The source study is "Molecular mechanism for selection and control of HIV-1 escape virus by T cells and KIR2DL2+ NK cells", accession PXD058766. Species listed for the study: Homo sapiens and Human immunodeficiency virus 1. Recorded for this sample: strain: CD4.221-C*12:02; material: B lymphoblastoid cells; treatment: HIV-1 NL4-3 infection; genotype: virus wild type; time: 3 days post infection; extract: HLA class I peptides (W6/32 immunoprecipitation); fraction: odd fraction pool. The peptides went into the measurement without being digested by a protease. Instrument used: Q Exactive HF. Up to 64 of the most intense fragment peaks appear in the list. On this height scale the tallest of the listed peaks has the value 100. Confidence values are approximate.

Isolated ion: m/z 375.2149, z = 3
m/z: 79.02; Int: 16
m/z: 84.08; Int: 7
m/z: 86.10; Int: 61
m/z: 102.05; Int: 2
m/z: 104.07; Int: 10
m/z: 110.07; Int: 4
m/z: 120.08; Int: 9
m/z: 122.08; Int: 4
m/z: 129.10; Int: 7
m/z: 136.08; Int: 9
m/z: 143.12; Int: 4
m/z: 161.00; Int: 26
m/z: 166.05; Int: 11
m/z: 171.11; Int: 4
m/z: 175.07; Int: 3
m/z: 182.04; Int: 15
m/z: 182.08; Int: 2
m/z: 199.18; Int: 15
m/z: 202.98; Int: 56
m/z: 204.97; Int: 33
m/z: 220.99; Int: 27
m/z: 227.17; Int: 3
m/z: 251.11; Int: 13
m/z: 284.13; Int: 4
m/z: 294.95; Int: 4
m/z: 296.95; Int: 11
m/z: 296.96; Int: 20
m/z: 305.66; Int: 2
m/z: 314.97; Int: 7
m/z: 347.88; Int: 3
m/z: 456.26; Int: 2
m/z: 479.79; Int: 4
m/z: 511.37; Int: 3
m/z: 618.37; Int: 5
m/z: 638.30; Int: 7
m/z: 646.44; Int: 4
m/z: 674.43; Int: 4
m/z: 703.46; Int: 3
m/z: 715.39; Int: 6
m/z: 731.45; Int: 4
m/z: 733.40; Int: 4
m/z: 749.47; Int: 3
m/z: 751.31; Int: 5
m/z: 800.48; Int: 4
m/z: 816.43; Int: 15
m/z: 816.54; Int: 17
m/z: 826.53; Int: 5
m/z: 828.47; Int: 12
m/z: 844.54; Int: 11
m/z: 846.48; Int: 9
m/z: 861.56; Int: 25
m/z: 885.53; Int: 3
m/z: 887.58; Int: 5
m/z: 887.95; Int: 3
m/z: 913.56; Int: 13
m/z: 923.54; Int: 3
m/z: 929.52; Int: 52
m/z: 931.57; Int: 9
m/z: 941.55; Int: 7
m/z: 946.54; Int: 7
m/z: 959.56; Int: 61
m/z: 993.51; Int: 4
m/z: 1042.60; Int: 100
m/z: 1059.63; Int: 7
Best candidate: LIRKYGLNM[Oxidation] (confident)
PTMs: oxidation on M9 | Formula: C50H86N14O13S | Calculated monoisotopic mass: 1122.6220 Da | Precursor mass error: +0.8 ppm | Protein match: Small ribosomal subunit protein uS14 (RPS29, P62273) | Species: Homo sapiens | Observed mass: 1122.623 Da | Order not fixed by the main ion series: R3-K4
Assigned peaks:
immonium K-NH3	84.08
immonium L/I	86.10
y1-CH4SO	102.05
immonium Y	136.08
y1	166.05
a2	199.18
b2	227.17
b8^2	479.79
b4	511.37
a5	646.44
b5	674.43
a6	703.46
b6	731.45
a7	816.54
b7-H2O	826.53
b7	844.54
b8-NH3	941.55
y8-CH4SO	946.54
y8-NH3	993.51